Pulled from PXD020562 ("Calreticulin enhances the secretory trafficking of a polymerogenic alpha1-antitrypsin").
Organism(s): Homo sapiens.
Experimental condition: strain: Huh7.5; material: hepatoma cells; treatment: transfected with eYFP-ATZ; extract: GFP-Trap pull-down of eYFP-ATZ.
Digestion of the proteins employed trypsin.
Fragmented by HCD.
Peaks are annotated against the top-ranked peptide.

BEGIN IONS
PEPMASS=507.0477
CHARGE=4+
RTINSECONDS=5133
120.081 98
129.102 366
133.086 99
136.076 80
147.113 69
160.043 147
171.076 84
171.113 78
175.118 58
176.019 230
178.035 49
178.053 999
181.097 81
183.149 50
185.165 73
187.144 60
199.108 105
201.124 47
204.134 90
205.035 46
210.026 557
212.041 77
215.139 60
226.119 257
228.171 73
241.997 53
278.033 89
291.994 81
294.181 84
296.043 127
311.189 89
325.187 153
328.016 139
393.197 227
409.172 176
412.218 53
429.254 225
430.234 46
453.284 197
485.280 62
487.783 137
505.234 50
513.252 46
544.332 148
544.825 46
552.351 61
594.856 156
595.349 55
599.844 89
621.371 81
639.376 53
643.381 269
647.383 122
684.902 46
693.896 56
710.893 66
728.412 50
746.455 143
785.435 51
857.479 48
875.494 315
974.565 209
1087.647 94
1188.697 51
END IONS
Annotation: y1-H2O at 129.102 | y1 at 147.113 | y2 at 204.134 | b2 at 228.171 | b6-H2O++ at 311.189 | internal VPQ at 325.187 | internal PQVS at 412.218 | y12+++ at 429.254 | b4 at 453.284 | y9++ at 487.783 | y10++ at 544.332 | b5 at 552.351 | y11++ at 594.856 | b6-H2O at 621.371 | b6 at 639.376 | y12++ at 643.381 | y6 at 647.383 | y13-H2O++ at 684.902 | y13++ at 693.896 | y14-H2O++ at 728.412 | y7 at 746.455 | y8-H2O at 857.479 | y8 at 875.494 | y9 at 974.565 | y10 at 1087.647 | y11 at 1188.697
Proposed sequence: KVPQVSTPTLVEVSRSLGK
Confidence in the match: very high, 99%
Competing matches: none
Mods: none | Monoisotopic mass: 2024.1630 Da | Precursor error: -0.6 ppm | Bond coverage: 13 of 18 | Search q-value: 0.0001 | Observed mass: 2024.162 Da